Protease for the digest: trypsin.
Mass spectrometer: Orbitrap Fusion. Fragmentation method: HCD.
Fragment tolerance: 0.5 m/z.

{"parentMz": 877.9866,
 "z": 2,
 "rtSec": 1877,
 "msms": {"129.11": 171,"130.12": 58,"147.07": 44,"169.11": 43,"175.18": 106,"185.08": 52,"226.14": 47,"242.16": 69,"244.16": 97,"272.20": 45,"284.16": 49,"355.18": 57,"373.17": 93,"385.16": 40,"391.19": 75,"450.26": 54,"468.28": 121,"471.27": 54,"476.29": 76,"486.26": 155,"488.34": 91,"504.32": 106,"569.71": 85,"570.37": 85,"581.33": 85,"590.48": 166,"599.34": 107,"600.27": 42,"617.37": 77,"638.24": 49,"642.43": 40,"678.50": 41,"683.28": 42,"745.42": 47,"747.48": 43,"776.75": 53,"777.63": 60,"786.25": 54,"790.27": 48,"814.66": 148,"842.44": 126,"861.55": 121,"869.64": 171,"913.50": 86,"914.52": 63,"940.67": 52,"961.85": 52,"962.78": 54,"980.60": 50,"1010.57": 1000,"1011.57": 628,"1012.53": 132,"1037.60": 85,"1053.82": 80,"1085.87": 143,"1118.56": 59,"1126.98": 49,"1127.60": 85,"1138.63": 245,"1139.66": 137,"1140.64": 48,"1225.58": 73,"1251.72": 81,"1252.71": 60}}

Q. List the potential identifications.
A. TTSTLLKPAPSGLPSER (high)

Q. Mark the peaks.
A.
ion	m/z
y1 +R	175.18
y4 +PSE	488.34
y8	842.44
y9 +A	913.50
y10 +P	1010.57
y11 +K	1138.63
y12 +L	1251.72
b5	504.32
b6 +L	617.37
y4-NH3	471.27
b2-H2O	185.08
b3-H2O	272.20
b5-H2O	486.26
b6-H2O	599.34
a5	476.29
b4-H2O or y3-H2O	373.17
b6-H2O 13C	600.27
y9 13C	914.52
y10 13C	1011.57
y11 13C	1139.66
y12 13C	1252.71